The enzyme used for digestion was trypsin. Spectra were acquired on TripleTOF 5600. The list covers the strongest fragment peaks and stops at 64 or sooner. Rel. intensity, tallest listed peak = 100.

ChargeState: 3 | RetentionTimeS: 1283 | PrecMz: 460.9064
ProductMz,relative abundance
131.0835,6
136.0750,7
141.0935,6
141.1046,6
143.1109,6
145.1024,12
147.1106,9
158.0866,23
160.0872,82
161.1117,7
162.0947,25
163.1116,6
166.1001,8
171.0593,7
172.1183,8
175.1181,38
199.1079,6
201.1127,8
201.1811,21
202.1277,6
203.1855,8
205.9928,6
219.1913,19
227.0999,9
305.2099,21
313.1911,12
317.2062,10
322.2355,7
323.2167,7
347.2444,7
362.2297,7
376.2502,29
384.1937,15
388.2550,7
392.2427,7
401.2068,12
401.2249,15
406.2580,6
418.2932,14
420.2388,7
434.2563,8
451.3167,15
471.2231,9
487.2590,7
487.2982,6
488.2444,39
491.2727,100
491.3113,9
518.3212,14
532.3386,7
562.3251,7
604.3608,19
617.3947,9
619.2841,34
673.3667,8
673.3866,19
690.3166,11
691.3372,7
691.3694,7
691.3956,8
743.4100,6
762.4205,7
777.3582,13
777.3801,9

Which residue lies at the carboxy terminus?
It is arginine (R).

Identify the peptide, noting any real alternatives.
[iTRAQ8plex]-ADLSAMSPER
Match confidence: very high
Other possibilities: none in contention

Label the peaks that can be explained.
175.12 (y1), 199.11 (int(PE-CO)), 201.11 (y3++), 227.10 (int(PE)), 305.21 (intact tag), 376.25 (b1), 384.19 (y3-NH3), 401.21 (y3), 471.22 (y4-NH3), 488.24 (y4), 491.27 (b2), 604.36 (b3), 619.28 (y5), 673.39 (b4-H2O), 690.32 (y6), 691.40 (b4), 762.42 (b5), 777.36 (y7)

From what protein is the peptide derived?
R86 (Serpinb9b, Q9DAV6), residues 298 to 307; number of other genes with the same peptide: 1.